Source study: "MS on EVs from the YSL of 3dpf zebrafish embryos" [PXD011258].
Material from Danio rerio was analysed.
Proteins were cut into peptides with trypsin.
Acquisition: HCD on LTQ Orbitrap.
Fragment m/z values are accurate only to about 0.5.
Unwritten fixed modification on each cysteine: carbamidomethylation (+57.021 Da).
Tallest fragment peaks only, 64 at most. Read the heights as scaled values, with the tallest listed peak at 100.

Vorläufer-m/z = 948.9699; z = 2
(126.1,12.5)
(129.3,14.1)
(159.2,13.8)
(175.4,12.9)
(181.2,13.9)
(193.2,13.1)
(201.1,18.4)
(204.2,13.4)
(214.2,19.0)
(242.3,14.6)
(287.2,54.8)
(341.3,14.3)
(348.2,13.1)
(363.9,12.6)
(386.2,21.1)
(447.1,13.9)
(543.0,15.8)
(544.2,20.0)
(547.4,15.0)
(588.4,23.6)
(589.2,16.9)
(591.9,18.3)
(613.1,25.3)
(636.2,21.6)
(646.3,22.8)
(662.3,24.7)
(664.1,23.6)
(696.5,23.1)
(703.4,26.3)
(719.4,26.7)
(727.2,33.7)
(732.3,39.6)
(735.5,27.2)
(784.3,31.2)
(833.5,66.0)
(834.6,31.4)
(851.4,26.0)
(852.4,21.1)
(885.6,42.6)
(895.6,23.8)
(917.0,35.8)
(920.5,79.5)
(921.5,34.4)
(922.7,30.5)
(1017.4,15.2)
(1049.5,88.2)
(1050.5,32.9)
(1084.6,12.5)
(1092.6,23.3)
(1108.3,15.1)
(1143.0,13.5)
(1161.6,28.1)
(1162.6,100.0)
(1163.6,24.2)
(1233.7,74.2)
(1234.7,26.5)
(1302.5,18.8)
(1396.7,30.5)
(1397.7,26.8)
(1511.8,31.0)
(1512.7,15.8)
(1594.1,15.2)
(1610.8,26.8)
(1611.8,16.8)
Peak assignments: {"662.3": "y6", "719.4": "y7", "833.5": "y9", "920.5": "y10", "1049.5": "y11", "1162.6": "y12", "1233.7": "y13", "1396.7": "y14", "1511.8": "y15", "1610.8": "y16", "159.2": "b2", "287.2": "b3", "386.2": "b4", "735.5": "b7", "646.3": "b6-H2O", "1161.6": "b12-NH3", "834.6": "y9 isotope", "921.5": "y10 isotope", "1050.5": "y11 isotope", "1163.6": "y12 isotope", "1234.7": "y13 isotope", "1397.7": "y14 isotope", "1512.7": "y15 isotope", "1611.8": "y16 isotope"}
Proposed sequence: TGQVDYALESGGGSVLSTR (very high, 99%)
Molecular formula: C79H129N23O31; Error: +1.5 ppm; Matched intensity: 53%; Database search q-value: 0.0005; Species: Danio rerio; Order taken from the database: T1-G2, S14-R19